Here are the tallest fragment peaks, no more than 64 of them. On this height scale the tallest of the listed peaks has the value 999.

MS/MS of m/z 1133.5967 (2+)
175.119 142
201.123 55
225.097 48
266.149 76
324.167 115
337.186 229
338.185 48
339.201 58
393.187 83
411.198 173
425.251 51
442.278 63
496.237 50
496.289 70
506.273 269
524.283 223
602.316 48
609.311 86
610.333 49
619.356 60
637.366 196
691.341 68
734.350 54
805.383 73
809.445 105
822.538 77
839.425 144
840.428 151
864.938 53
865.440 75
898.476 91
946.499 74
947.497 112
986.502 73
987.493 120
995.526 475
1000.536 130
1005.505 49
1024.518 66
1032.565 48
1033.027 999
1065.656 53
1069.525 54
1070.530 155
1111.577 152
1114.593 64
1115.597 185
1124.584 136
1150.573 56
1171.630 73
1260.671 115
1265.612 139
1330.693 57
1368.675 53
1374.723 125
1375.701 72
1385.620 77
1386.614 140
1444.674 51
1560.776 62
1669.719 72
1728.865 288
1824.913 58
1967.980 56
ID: VYYSQTTQTESRPLVAPGIR
Estimated probability: 0.60
Fragment assignments:
- 175.12: y1
- 442.28: y4
- 1065.66: y10
- 1444.67: b12
- 1824.91: b16
- 425.25: y4-NH3
- 496.29: y5-NH3
- 1124.58: precursor-H2O++

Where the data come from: Derived from Mus musculus. Recorded for this sample: genotype: wild type. The proteins had been digested by trypsin. Acquired on Q Exactive Plus with HCD.